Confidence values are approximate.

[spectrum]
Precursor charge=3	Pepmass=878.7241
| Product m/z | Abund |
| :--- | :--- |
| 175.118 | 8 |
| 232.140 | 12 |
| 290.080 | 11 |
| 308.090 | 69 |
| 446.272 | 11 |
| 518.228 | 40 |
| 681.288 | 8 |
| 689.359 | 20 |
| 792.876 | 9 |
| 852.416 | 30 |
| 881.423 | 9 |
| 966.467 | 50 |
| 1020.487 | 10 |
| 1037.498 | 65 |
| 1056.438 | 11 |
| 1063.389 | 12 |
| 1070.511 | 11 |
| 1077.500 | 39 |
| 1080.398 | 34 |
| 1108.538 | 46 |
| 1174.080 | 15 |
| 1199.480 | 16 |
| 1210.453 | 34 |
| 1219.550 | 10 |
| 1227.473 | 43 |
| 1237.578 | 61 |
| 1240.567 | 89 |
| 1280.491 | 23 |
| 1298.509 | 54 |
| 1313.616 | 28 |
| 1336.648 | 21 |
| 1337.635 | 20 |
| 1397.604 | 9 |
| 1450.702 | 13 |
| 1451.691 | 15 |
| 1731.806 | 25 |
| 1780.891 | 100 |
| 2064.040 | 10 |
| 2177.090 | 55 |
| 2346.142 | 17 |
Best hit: QM[+15.9949]REM[+15.9949]EENFAVEAANYQDTIGR (prob. 0.99)
Modified residues: oxidation on M2 and oxidation on M5
Elemental formula: C108H168N32O41S2
Calculated monoisotopic mass: 2633.1486 Da
Precursor mass error: +0.7 ppm
Protein's organism: Homo sapiens
Measured neutral mass: 2633.150 Da
Interpreted peaks: y1 (175.118); y2 (232.140); y4 (446.272); y6 (689.359); y7 (852.416); y8 (966.467); y9 (1037.498); b8-NH3 (1063.389); b8 (1080.398); y10 (1108.538); a9 (1199.480); b9-NH3 (1210.453); b9 (1227.473); y11 (1237.578); b10-H2O (1280.491); b10 (1298.509); y12 (1336.648)

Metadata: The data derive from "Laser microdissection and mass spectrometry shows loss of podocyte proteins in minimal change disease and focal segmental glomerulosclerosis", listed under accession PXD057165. This one is from Homo sapiens. Sample details: material: kidney glomeruli (laser-microdissected, FFPE biopsy); clinical group: membranous nephropathy. Protein digestion was performed with trypsin. Measurements were performed with Q Exactive as the instrument.